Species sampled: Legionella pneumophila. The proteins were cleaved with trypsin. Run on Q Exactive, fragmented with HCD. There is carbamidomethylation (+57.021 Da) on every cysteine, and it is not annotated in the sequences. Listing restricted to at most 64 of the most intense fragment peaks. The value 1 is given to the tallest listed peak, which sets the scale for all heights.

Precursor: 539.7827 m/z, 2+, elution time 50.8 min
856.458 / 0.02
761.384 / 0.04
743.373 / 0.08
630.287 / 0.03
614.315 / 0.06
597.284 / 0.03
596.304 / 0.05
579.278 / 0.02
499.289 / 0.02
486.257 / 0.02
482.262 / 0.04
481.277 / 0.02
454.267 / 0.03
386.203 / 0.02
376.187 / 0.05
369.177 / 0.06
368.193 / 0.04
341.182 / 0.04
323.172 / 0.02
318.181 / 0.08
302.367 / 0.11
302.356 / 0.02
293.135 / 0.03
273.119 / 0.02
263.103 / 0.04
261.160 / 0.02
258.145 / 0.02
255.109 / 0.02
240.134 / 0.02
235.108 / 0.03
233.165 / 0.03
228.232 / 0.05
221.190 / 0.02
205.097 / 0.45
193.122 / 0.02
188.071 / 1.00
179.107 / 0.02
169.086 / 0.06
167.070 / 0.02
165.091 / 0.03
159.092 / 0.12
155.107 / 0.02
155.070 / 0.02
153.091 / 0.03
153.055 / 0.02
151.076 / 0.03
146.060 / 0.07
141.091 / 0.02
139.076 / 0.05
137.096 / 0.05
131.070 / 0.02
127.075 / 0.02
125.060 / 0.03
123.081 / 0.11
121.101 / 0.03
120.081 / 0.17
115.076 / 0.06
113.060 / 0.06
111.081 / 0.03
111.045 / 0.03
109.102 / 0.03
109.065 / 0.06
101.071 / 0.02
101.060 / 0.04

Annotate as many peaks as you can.
205.097	y1
120.081	immonium F
159.092	immonium W
318.181	y2
743.373	b7-H2O
369.177	b4-NH3
614.315	b6
596.304	b6-H2O
376.187	int. LDF
482.262	b5-NH3
368.193	b4-H2O
761.384	b7
597.284	b6-NH3
240.134	int. GSL-H2O
101.071	a1
499.289	b5
255.109	b3-H2O
856.458	b8-H2O
386.203	b4
481.277	b5-H2O
258.145	int. GSL
273.119	b3

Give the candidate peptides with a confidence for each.
QGSLLDFLW
Match probability: 99%
Close rivals: nothing close

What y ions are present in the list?
y1 and y2.

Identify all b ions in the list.
b3, b4, b5, b6 and b7.

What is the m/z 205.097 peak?
The ion y1 accounts for m/z 205.097: the last residue (W), charge 1+.

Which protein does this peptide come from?
NADH-quinone oxidoreductase subunit D (nuoD, Q5ZRU1), residues 189 to 197.